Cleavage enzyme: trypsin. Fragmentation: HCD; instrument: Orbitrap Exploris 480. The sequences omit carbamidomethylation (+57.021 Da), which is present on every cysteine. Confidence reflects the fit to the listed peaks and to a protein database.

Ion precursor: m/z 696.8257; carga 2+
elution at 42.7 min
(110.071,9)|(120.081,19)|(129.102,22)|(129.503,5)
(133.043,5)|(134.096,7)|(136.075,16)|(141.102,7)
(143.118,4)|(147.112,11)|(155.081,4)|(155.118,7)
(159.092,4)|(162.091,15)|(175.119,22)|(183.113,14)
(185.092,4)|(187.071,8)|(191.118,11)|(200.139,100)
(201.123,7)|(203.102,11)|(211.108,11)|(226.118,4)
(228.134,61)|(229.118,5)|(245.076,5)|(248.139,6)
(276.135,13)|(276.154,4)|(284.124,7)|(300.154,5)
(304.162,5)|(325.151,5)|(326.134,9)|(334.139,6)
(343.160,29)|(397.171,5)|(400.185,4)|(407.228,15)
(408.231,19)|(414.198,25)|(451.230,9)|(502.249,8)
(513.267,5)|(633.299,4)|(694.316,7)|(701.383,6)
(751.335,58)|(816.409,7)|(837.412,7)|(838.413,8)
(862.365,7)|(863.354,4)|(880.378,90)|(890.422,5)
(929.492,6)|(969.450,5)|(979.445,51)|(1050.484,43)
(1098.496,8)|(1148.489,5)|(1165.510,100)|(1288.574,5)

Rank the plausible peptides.
NLDAVEGNEFER
Conf.: near certain, 99%

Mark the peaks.
- 120.081: immonium F
- 175.119: y1+
- 187.071: int. DA
- 200.139: a2+
- 201.123: int. LD-CO
- 211.108: b2-NH3+
- 228.134: b2+
- 229.118: int. LD
- 300.154: int. LDA
- 304.162: y2+
- 325.151: b3-H2O+
- 326.134: b3-NH3+
- 343.160: b3+
- 397.171: b4-NH3+
- 400.185: int. VEGN
- 414.198: b4+
- 451.230: y3+
- 513.267: b5+
- 694.316: y5+
- 751.335: y6+
- 862.365: y7-H2O+
- 863.354: y7-NH3+
- 880.378: y7+
- 979.445: y8+
- 1050.484: y9+
- 1148.489: y10-NH3+
- 1165.510: y10+

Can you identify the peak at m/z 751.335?
m/z 751.335: y6+, the last 6 residues (GNEFER), charge 1+.

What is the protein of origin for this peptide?
Putative gamma-glutamylcyclotransferase (DARMORV10_A07P20090.1, A0A816YRF6, Brassica napus), residues 77 to 88; number of other genes with the same peptide: 1.

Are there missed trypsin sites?
Missed cleavages: none.

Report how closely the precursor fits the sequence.
Calc. m/z 696.8231, error +3.7 ppm.